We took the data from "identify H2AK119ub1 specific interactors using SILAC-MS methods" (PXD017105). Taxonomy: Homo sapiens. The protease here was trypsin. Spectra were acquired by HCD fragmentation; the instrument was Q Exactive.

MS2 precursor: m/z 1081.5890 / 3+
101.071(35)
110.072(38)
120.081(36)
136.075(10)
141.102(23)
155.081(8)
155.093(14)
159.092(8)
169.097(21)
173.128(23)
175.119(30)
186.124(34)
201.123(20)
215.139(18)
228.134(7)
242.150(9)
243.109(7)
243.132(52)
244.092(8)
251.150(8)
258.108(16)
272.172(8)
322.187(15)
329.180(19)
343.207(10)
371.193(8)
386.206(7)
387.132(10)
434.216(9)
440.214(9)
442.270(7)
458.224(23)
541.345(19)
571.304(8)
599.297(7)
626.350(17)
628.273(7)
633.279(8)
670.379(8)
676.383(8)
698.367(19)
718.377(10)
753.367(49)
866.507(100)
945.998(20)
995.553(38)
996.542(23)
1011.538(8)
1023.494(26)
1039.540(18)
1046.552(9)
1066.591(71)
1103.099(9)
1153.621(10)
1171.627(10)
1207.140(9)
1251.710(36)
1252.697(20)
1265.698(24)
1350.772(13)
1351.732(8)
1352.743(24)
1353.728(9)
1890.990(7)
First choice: SLQELFLAHILSPWGAEVK[+57.0215]AEPVEVVAPR
Assignment confidence: strong
Could also be: -
Molecular formula: C150H236N38O42; Matched intensity: 71%; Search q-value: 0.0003; Protein's organism: Homo sapiens; Neutral mass: 3241.745 Da
Peak annotations:
- 101.071: Imm-Q
- 110.072: Imm-H
- 120.081: Imm-F
- 141.102: int AP-CO
- 159.092: Imm-W
- 169.097: int AP
- 173.128: a2
- 175.119: y1
- 201.123: b2
- 215.139: int EL-CO
- 242.150: int LQ
- 243.132: int EL
- 251.150: int HI
- 258.108: int QE
- 272.172: y2
- 322.187: int LAH
- 329.180: b3
- 343.207: y3
- 371.193: int LQE
- 440.214: b4-H2O
- 442.270: y4
- 458.224: b4
- 541.345: y5
- 571.304: b5
- 626.350: y11^2
- 670.379: y6
- 718.377: b6
- 866.507: y8
- 945.998: y17^2
- 995.553: y9
- 996.542: b18^2
- 1039.540: b9
- 1066.591: y10
- 1251.710: y11
- 1350.772: y12
- 1351.732: b24^2
- 1352.743: b12
- 1890.990: y17